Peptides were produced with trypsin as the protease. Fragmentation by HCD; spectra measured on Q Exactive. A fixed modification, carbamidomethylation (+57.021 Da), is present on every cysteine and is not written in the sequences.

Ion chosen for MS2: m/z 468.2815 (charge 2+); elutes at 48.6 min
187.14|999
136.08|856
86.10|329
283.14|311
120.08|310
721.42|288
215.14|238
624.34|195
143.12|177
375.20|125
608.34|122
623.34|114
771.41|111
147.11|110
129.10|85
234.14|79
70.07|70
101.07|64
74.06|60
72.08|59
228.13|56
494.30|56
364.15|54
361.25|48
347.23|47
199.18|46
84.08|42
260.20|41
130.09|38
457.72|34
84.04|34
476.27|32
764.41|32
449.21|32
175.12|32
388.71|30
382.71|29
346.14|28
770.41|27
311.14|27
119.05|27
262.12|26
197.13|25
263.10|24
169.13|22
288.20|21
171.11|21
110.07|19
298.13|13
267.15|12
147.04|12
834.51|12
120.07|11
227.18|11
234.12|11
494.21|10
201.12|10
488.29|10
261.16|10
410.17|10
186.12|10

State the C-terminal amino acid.
Lysine (K).

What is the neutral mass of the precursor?
934.548 Da, which is the difference m/z − 1.00728 multiplied by 2.

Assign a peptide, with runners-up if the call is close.
TLINFLSK
Posterior probability: 99%

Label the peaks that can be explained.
{"147.11": "y1 +K", "234.14": "y2 +S", "347.23": "y3 +L", "494.30": "y4 +F", "608.34": "y5 +N", "721.42": "y6 +I", "834.51": "y7 +L", "215.14": "b2 +TL", "129.10": "y1-H2O", "130.09": "y1-NH3", "197.13": "b2-H2O", "74.06": "a1", "187.14": "a2", "199.18": "internal-LI-CO", "201.12": "internal-LS", "227.18": "internal-LI", "228.13": "internal-IN", "234.12": "internal-NF-CO", "261.16": "internal-FL", "262.12": "internal-NF", "375.20": "internal-INF", "488.29": "internal-LINF", "84.08": "imm K-NH3", "86.10": "imm L/I", "120.08": "imm F"}
Likely interfering peptide: YFFDTLK, 2+, precursor 467.24. Ions: y2 260.20, b2 311.14, y3 361.25, y4 476.27, y5 623.34, y6 770.41